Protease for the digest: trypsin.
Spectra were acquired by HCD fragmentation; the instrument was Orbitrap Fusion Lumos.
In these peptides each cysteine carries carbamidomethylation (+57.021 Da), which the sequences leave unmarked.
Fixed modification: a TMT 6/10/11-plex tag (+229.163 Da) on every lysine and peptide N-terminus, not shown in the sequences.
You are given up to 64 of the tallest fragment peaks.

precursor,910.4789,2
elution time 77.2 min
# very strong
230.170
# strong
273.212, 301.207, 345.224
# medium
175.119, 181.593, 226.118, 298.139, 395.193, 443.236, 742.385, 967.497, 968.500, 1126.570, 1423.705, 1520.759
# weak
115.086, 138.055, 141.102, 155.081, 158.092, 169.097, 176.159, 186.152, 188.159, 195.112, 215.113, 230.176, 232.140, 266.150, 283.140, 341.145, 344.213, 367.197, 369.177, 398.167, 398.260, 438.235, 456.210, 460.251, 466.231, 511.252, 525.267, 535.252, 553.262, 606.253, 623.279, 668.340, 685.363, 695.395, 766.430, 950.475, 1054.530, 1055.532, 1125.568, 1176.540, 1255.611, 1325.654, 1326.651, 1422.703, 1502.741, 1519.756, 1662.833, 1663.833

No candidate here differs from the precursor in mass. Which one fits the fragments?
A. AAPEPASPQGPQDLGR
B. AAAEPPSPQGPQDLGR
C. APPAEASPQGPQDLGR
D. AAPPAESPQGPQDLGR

APPAEASPQGPQDLGR, option C.

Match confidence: very high, 99%
Matched peaks:
y(1)-NH3 158.092
y(1) 175.119
y(2)-NH3 215.113
intact tag 230.170
y(2) 232.140
internal PPA 266.150
a(1) 273.212
internal PQG 283.140
internal PAE 298.139
b(1) 301.207
internal PQD 341.145
y(3) 345.224
internal PAEA 369.177
internal PPAE 395.193
internal GPQD 398.167
b(2) 398.260
internal PAEAS 456.210
y(4) 460.251
internal PPAEA 466.231
internal PQDLG 511.252
internal PPAEAS 553.262
internal PQGPQD 623.279
y(6)-NH3 668.340
y(6) 685.363
b(5) 695.395
y(7) 742.385
b(6) 766.430
y(9)-NH3 950.475
y(9) 967.497
y(10) 1054.530
y(10) iso1 1055.532
y(11) 1125.568
y(13) 1325.654
y(14) 1422.703
y(15)-NH3 1502.741
y(15) 1519.756